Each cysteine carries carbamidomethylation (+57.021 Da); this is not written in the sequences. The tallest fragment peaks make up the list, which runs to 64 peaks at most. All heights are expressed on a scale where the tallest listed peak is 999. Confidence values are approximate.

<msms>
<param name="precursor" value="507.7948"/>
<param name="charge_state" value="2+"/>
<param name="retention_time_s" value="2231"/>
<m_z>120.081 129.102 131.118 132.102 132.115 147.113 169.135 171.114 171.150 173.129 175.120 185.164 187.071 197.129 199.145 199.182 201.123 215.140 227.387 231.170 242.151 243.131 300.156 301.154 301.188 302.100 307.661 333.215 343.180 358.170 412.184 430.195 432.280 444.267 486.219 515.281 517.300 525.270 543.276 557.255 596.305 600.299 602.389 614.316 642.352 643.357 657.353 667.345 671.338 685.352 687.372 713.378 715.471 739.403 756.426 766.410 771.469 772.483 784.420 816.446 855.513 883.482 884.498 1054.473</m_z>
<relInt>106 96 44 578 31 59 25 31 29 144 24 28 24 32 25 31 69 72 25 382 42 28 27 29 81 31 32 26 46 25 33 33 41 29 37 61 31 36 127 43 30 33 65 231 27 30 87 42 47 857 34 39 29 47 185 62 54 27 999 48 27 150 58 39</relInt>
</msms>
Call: KGDEIAAVVL 0.99
Modified residues: none
Calculated monoisotopic mass: 1013.5757 Da
Mass error: -0.7 ppm
Explained intensity: 70%
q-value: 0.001
Source protein: Small ribosomal subunit protein bS1 (rpsA, P0AG69)
Position in protein: 411-420
Taxon: Escherichia coli
Specificity: one end was not made by the enzyme
Residues whose order the peaks leave open: K1-D3
Identified fragments:
132.102 → y1
171.114 → AV internal
171.150 → VV-CO internal
199.145 → VV internal
231.170 → y2
242.151 → AAV internal
301.154 → b3
302.100 → GDE internal
307.661 → b6++
343.180 → b7++
412.184 → b4-H2O
430.195 → b4
515.281 → a5
525.270 → b5-H2O
543.276 → b5
596.305 → b6-H2O
614.316 → b6
657.353 → a7
667.345 → b7-H2O
685.352 → b7
756.426 → a8
766.410 → b8-H2O
784.420 → b8
883.482 → b9

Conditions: Organisms in this study: Escherichia coli and Saccharomyces cerevisiae. Experimental condition: material: recombinant Trx-Pol32 RBM (aa 248-264) fusion protein expressed in E. coli; treatment: in vitro kinase reaction with TAP-tagged Cdc5. Proteins were proteolysed with trypsin. Acquisition: HCD on Orbitrap Exploris 480.